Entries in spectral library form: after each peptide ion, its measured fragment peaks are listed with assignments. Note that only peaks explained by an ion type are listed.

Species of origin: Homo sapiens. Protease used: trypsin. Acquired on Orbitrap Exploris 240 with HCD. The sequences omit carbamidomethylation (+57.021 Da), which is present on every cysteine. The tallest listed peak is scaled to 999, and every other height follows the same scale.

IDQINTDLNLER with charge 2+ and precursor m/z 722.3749
[974.491]=999 y8
[357.177]=480 b3
[175.119]=401 y1
[1087.573]=384 y9
[860.451]=290 y7
[644.372]=285 y5
[759.400]=253 y6
[244.094]=212 DQ internal
[957.463]=195 y8-NH3
[229.117]=143 b2
[531.289]=116 y4
[1330.656]=114 y11
[201.124]=107 a2
[214.156]=90 QI-CO internal
[599.313]=80 y10-H2O++
[1215.624]=76 y10
[158.093]=68 y1-NH3
[216.098]=68 NT internal
[304.163]=65 y2
[1070.537]=62 y9-NH3
[242.151]=52 QI internal
[198.087]=50 NT-H2O internal
[470.264]=49 b4
[417.247]=49 y3
[1313.616]=47 y11-NH3
[339.165]=43 b3-H2O
[421.723]=37 y7-H2O++
[228.136]=36 IN internal
Confidence: 99%